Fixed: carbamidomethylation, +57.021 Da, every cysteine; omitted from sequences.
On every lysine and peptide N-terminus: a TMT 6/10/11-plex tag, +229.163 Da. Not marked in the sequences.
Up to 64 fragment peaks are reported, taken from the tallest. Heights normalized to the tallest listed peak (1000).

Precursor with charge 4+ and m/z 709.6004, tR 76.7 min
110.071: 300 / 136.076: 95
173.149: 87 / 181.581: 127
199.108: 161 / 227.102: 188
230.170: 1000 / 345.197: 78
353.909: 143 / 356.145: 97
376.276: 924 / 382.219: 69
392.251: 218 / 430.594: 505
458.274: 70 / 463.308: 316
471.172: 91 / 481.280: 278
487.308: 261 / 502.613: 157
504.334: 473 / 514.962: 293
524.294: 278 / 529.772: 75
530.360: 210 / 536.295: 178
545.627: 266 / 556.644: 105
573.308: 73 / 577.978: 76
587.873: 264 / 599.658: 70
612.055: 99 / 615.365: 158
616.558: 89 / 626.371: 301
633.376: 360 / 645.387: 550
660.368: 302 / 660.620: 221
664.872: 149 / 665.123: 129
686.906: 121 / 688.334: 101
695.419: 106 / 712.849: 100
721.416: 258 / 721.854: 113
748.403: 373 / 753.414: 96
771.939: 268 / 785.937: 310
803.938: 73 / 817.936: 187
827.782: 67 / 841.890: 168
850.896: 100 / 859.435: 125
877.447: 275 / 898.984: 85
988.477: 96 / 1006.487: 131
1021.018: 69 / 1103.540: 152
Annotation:
199.108: EP-CO internal
227.102: EP internal
230.170: cleaved tag
353.909: b3 3+
356.145: EPE internal
376.276: y1
392.251: b4 3+
430.594: b5 3+
471.172: PEED internal
487.308: y2-NH3
504.334: y2
530.360: b3 2+
587.873: b4 2+
615.365: y3-H2O
633.376: y3
645.387: b5 2+
748.403: y4
753.414: b7-H3PO4 2+
817.936: b8-H3PO4 2+
859.435: y5-H2O
877.447: y5
988.477: y6-H2O
1006.487: y6
1103.540: y7
Proposed peptides:
- KKDDDM[Oxidation]S[Phospho]EPEEDEQK (0.99)
Mods: oxidation on M6 and phosphorylation on S7 | Calculated mass: 2834.3704 Da | Precursor mass error: +0.7 ppm | Source protein: U4/U6.U5 tri-snRNP-associated protein 2, putative (PF3D7_1317000, Q8I6Z8) | Residues: 23-37 | Organism: Plasmodium falciparum

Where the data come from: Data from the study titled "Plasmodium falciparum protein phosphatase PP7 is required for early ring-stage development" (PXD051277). This one is from Plasmodium falciparum 3D7. Experimental condition: strain: 3D7 DiCre PP7-HA:loxP; material: schizonts (saponin-lysed parasite pellet); medium: RPMI 1640 with Albumax II in human erythrocytes; extract: SMOAC phosphopeptide enrichment, basic reversed-phase fractionation; tmt channels: vehicle (DMSO) vs rapamycin-induced PP7 disruption, 5 each; fraction: fraction 4. Enzymatic digestion was performed using trypsin. Fragmentation by HCD; spectra measured on Orbitrap Eclipse.